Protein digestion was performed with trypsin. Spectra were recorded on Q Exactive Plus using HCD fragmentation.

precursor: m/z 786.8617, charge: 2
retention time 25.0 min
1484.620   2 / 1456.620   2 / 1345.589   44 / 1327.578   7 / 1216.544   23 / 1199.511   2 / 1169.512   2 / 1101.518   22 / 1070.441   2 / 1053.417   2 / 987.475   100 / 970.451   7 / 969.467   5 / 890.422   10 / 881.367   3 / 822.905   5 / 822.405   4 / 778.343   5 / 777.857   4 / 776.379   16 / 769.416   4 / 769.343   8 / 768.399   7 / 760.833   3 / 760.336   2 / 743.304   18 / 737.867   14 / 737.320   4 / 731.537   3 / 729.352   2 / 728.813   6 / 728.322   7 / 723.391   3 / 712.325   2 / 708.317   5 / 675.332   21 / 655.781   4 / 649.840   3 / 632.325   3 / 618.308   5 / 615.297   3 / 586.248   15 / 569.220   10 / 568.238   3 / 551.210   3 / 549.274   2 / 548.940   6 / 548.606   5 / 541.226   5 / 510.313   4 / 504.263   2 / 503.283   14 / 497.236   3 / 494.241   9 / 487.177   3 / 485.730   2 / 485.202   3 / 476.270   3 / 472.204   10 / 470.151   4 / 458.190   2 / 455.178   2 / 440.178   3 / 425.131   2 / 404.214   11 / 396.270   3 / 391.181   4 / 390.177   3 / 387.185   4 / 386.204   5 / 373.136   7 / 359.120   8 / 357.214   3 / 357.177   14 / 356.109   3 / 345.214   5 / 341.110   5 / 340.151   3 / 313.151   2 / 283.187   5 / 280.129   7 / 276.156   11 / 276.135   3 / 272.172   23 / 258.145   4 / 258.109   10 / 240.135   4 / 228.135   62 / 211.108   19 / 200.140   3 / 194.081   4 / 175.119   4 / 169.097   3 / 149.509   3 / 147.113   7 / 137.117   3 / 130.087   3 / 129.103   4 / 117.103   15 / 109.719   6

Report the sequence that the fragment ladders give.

The precursor sits at m/z 786.8617 with charge 2+, so the neutral mass is 1571.709 Da.

y ions in order from the C-terminus, measured from water plus a proton (19.018):
y1 147.113: +128.095 = K
y2 276.156: +129.043 = E
y3 404.214: +128.058 = Q
y4 503.283: +99.069 = V
y5 618.308: +115.025 = D
y6 675.332: +57.024 = G
y7 776.379: +101.047 = T
y8 890.422: +114.043 = N
y9 987.475: +97.053 = P
y10 1101.518: +114.043 = N
y11 1216.544: +115.026 = D
y12 1345.589: +129.045 = E
From the last y ion to the intact peptide (MH+): 227.13 = a gap, perhaps A + R, or L/I + N, or Q + V

Stepping through the b ions from the N-terminus, beginning from a proton (1.007):
b2 228.135: +227.128 = a gap, perhaps A + R, or L/I + N, or Q + V
b3 357.177: +129.042 = E
b4 472.204: +115.027 = D
b5 586.248: +114.044 = N
b 1070.441: +484.193 = a gap, not read here
b 1169.512: +99.071 = V
From the last b ion to the whole peptide (MH+ - H2O): 385.19 = a gap, not read here

What the steps support is {227.128}EDNPNTGDVQEK; they leave the rest open.

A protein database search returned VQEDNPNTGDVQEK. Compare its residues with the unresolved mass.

Gap 227.128 -> VQ (227.127)
The whole peptide comes to 1571.706 Da, against 1571.709 measured.

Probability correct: 99%
Assignments:
ion	m/z
y1	147.11
y2	276.16
y3	404.21
y4	503.28
y5	618.31
y6	675.33
y7	776.38
y8	890.42
y9	987.48
y9++	494.24
y10	1101.52
y11	1216.54
y12	1345.59
y13++	737.32
b2	228.14
b3	357.18
b4	472.20
b5	586.25
b10	1070.44
b11	1169.51
y1-H2O	129.10
y1-NH3	130.09
y2-H2O	258.15
y3-H2O	386.20
y3-NH3	387.19
y9-H2O	969.47
y9-NH3	970.45
y9-NH3++	485.73
y11-NH3	1199.51
y12-H2O	1327.58
y13-NH3	1456.62
y13-H2O++	728.32
y13-NH3++	728.81
b2-NH3	211.11
b3-NH3	340.15
b4-NH3	455.18
b5-H2O	568.24
b5-NH3	569.22
b8-NH3	881.37
b10-NH3	1053.42
a2	200.14
precursor-H2O++	777.86
precursor-NH3++	778.34
internal-QE	258.11
internal-PNT	313.15
internal-EDN-H2O	341.11
internal-EDN	359.12
internal-QED	373.14
internal-PNTGD	485.20
internal-QEDN	487.18